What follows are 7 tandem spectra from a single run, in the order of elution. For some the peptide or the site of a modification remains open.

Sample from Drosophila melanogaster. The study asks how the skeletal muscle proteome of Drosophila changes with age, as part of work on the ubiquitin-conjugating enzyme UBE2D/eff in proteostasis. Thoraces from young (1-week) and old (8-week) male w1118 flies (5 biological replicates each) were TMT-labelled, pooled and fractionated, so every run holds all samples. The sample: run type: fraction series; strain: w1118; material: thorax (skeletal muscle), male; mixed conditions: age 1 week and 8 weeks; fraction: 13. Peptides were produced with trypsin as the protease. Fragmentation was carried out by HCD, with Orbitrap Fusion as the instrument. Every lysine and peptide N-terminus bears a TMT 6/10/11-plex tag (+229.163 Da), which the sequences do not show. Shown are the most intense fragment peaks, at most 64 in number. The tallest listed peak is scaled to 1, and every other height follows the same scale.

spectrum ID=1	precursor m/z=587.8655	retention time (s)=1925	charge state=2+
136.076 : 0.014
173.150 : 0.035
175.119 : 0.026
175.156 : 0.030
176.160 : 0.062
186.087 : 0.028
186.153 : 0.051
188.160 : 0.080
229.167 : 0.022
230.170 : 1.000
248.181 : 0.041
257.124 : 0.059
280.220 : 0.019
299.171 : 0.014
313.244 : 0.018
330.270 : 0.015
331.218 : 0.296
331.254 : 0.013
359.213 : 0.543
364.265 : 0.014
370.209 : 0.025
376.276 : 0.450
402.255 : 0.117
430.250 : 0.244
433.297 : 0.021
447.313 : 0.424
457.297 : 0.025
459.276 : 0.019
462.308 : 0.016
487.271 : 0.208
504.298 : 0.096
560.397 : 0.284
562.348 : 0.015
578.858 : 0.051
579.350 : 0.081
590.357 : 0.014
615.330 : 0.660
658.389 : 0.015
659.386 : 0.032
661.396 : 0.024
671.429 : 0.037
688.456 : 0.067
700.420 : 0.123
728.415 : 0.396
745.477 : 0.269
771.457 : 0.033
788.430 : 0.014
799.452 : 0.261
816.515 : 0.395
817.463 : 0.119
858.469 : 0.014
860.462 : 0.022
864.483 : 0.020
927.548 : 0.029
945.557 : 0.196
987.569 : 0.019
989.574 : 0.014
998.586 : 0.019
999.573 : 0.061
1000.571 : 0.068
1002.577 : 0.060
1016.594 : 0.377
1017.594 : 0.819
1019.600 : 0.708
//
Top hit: EAGQLAK (confidence 99%)
Modified residues: only the fixed ones
Theoretical neutral mass: 1173.7123 Da
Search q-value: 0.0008
Assignments: 376.28 = y1; 447.31 = y2; 560.40 = y3; 688.46 = y4; 745.48 = y5; 816.52 = y6; 359.21 = b1; 430.25 = b2; 487.27 = b3; 615.33 = b4; 728.42 = b5; 799.45 = b6; 671.43 = y4-NH3; 331.22 = a1; 402.26 = a2; 459.28 = a3; 700.42 = a5; 771.46 = a6; 578.86 = parent-H2O++; 579.35 = parent-NH3++; 186.09 = int(GQ); 257.12 = int(AGQ); 299.17 = int(GQL); 370.21 = int(AGQL); 230.17 = whole tag

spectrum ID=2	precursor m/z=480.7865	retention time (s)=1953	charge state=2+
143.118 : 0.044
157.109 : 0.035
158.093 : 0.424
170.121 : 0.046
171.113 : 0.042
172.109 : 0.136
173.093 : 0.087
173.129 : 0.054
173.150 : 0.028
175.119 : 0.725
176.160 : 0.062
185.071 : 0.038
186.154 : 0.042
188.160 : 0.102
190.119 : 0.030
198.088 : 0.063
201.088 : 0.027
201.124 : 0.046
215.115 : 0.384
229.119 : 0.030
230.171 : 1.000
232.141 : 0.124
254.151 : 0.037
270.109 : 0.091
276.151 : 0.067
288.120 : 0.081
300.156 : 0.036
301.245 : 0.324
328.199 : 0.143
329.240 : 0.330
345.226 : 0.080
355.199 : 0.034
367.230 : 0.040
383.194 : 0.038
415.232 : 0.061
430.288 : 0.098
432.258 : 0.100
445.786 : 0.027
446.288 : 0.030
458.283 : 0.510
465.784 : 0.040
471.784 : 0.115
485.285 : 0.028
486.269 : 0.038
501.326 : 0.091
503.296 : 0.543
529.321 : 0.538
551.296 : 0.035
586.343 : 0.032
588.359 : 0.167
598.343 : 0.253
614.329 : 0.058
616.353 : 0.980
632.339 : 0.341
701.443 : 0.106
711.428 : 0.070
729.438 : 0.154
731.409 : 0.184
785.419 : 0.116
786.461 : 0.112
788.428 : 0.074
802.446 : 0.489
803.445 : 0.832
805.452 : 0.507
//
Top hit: VEASLGR (confidence 99%)
Modified residues: only the fixed ones
Theoretical neutral mass: 959.5603 Da
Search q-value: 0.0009
Assignments: 175.12 = y1; 232.14 = y2; 345.23 = y3; 432.26 = y4; 503.30 = y5; 632.34 = y6; 329.24 = b1; 458.28 = b2; 529.32 = b3; 616.35 = b4; 729.44 = b5; 786.46 = b6; 157.11 = y1-H2O; 158.09 = y1-NH3; 215.12 = y2-NH3; 328.20 = y3-NH3; 415.23 = y4-NH3; 485.29 = y5-H2O; 486.27 = y5-NH3; 614.33 = y6-H2O; 598.34 = b4-H2O; 711.43 = b5-H2O; 301.25 = a1; 430.29 = a2; 501.33 = a3; 588.36 = a4; 701.44 = a5; 471.78 = parent-H2O++; 143.12 = int(LG-CO); 171.11 = int(LG); 173.09 = int(EA-CO); 173.13 = int(SL-CO); 201.09 = int(EA); 201.12 = int(SL); 270.11 = int(EAS-H2O); 288.12 = int(EAS); 230.17 = whole tag

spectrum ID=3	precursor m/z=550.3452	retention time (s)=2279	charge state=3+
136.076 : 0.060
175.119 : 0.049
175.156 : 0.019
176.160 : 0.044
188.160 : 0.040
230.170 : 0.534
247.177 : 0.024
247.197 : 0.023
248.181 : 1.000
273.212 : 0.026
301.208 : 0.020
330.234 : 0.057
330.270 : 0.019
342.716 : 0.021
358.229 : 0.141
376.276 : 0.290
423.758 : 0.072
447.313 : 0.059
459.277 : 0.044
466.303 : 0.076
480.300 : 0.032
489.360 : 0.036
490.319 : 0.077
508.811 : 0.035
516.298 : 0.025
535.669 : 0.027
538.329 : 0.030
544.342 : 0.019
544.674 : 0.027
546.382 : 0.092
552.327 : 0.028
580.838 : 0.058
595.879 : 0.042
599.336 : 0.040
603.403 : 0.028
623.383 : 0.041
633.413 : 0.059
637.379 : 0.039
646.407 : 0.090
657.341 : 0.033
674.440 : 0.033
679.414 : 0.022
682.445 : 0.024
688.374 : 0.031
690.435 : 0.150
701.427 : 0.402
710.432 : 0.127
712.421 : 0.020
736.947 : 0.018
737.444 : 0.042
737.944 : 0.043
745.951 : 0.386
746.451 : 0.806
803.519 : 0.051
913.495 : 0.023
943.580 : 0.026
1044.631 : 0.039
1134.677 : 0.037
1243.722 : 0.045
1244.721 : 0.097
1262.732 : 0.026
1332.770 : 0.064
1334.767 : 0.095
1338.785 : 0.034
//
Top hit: DNSLKSGLK (confidence 55%)
Assignments: 376.28 = y1; 489.36 = y2; 546.38 = y3; 633.41 = y4; 508.81 = b5++; 552.33 = b6++; 580.84 = b7++; 637.38 = b8++; 544.34 = parent-H2O+++; 544.67 = parent-NH3+++; 230.17 = whole tag

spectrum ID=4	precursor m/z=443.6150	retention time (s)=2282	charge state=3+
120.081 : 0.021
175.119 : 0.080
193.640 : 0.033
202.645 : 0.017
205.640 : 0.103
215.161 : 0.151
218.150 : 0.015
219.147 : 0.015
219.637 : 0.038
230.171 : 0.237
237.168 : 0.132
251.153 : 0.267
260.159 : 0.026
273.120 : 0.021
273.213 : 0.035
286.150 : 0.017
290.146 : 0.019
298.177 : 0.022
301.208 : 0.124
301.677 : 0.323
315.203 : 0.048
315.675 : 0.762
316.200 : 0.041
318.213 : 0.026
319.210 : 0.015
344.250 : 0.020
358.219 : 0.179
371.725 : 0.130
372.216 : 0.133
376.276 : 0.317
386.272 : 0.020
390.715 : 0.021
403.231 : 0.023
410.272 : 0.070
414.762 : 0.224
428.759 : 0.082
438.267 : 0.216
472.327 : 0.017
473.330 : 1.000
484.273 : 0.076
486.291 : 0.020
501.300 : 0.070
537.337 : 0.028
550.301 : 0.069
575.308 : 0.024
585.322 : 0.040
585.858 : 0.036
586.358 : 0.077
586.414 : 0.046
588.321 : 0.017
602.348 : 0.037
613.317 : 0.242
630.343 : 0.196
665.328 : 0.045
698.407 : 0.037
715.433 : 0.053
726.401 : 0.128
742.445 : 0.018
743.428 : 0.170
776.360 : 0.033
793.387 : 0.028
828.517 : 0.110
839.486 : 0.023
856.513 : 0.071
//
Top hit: AQINSIPK (confidence 45%)
Assignments: 376.28 = y1; 473.33 = y2; 237.17 = y2++; 586.41 = y3; 301.21 = b1; 743.43 = b5; 856.51 = b6; 726.40 = b5-NH3; 839.49 = b6-NH3; 273.21 = a1; 715.43 = a5; 828.52 = a6; 298.18 = int(SIP); 230.17 = whole tag
Likely co-fragmented peptide: AHVQDFIDR [z=3] - 175.12 = y1; 290.15 = y2; 403.23 = y3; 438.27 = b2; 537.34 = b3; 550.30 = y4; 665.33 = y5; 793.39 = y6

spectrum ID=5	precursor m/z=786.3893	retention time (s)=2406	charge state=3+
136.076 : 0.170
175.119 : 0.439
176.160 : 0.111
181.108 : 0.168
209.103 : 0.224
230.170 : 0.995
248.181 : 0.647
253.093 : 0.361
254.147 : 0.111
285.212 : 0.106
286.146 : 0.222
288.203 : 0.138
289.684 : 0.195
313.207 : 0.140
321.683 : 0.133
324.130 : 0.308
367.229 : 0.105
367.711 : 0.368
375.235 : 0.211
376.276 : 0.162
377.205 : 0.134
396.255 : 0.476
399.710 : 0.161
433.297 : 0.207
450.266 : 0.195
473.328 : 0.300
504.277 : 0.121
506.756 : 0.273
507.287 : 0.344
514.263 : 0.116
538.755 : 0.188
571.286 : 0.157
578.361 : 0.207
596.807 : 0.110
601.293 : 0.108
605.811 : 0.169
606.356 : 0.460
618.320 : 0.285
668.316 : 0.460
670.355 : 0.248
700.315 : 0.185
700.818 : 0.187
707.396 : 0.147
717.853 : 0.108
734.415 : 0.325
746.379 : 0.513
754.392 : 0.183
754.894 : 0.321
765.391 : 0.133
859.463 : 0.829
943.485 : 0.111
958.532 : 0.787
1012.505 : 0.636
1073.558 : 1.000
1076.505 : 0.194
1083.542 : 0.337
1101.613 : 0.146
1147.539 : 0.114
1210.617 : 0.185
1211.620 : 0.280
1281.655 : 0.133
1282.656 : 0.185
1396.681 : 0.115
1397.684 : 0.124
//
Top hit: M(+15.99)HGVQYDAHDVLQNESLR (confidence 99%)
Modified residues: oxidation on M1
Theoretical neutral mass: 2356.1433 Da
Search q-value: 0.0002
Assignments: 175.12 = y1; 288.20 = y2; 375.24 = y3; 504.28 = y4; 618.32 = y5; 746.38 = y6; 859.46 = y7; 958.53 = y8; 1073.56 = y9; 1210.62 = y10; 605.81 = y10++; 1281.66 = y11; 1396.68 = y12; 377.21 = b1; 514.26 = b2; 571.29 = b3; 286.15 = b3++; 670.36 = b4; 399.71 = b5++; 1076.51 = b7; 538.76 = b7++; 1147.54 = b8; 700.32 = b10++; 601.29 = y5-NH3; 596.81 = y10-H2O++; 450.27 = b2-CH4SO; 507.29 = b3-CH4SO; 606.36 = b4-CH4SO; 734.42 = b5-CH4SO; 1012.51 = b7-CH4SO; 1083.54 = b8-CH4SO; 181.11 = int(AH-CO); 209.10 = int(AH); 253.09 = int(HD); 324.13 = int(DAH); 136.08 = immonium Y; 230.17 = whole tag; 700.82 = b10++ M+1; 1282.66 = y11 M+1; 1397.68 = y12 M+1

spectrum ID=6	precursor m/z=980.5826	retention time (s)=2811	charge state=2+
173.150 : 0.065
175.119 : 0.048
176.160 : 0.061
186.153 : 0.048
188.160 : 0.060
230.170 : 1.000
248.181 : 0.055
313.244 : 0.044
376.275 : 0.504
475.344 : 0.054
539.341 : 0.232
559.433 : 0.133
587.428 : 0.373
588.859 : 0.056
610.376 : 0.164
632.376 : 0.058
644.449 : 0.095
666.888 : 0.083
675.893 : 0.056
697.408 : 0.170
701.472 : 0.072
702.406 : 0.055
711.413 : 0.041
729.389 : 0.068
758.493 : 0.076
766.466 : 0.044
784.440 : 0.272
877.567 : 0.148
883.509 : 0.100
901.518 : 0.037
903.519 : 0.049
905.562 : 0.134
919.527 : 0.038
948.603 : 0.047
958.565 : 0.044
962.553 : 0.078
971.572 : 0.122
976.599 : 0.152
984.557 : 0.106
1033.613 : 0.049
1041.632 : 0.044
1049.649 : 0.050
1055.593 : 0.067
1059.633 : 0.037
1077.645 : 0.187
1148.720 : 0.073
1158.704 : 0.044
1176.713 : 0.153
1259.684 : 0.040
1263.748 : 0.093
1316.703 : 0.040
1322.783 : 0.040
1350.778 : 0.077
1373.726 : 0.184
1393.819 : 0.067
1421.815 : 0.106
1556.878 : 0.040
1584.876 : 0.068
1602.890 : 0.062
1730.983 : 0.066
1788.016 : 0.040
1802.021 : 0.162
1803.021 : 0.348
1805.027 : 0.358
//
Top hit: KGGGFATVSSAYK (confidence 90%)
Modified residues: only the fixed ones
Theoretical neutral mass: 1959.1398 Da
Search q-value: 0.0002
Assignments: 376.28 = y1; 539.34 = y2; 610.38 = y3; 697.41 = y4; 784.44 = y5; 883.51 = y6; 984.56 = y7; 1055.59 = y8; 1259.68 = y10; 1316.70 = y11; 1373.73 = y12; 587.43 = b1; 644.45 = b2; 701.47 = b3; 758.49 = b4; 905.56 = b5; 976.60 = b6; 1077.65 = b7; 1176.71 = b8; 588.86 = b8++; 1263.75 = b9; 632.38 = b9++; 1350.78 = b10; 675.89 = b10++; 1421.82 = b11; 711.41 = b11++; 1584.88 = b12; 1059.63 = b7-H2O; 1158.70 = b8-H2O; 666.89 = b10-H2O++; 702.41 = b11-H2O++; 559.43 = a1; 877.57 = a5; 948.60 = a6; 1049.65 = a7; 1148.72 = a8; 1322.78 = a10; 1393.82 = a11; 1556.88 = a12; 971.57 = parent-H2O++; 230.17 = whole tag

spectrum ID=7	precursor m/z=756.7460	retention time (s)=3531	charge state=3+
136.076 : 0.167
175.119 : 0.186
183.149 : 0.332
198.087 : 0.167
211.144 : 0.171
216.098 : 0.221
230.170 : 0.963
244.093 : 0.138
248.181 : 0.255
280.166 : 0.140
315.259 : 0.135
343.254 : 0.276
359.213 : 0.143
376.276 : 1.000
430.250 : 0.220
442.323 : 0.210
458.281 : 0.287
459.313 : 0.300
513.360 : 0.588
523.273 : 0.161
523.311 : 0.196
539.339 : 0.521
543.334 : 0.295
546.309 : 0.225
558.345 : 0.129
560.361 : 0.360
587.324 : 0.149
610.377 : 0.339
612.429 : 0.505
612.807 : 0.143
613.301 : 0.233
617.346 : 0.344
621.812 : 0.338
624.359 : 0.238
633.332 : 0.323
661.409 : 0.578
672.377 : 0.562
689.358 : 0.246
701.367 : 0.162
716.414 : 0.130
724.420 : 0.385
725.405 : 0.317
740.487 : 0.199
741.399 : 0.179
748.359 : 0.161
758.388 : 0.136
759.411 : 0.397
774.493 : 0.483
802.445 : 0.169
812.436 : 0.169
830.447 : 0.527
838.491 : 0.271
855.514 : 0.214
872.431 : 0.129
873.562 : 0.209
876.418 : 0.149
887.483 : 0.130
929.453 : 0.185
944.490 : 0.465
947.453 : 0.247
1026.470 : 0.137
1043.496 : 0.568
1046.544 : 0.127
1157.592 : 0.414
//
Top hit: EALESANTNTAVLTTM(+15.99)K (confidence 99%)
Modified residues: oxidation on M16
Theoretical neutral mass: 2267.2085 Da
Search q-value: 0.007
Assignments: 376.28 = y1; 523.31 = y2; 624.36 = y3; 725.41 = y4; 838.49 = y5; 359.21 = b1; 430.25 = b2; 543.33 = b3; 672.38 = b4; 759.41 = b5; 830.45 = b6; 944.49 = b7; 459.31 = y2-CH4SO; 560.36 = y3-CH4SO; 661.41 = y4-CH4SO; 774.49 = y5-CH4SO; 873.56 = y6-CH4SO; 741.40 = b5-H2O; 812.44 = b6-H2O; 230.17 = whole tag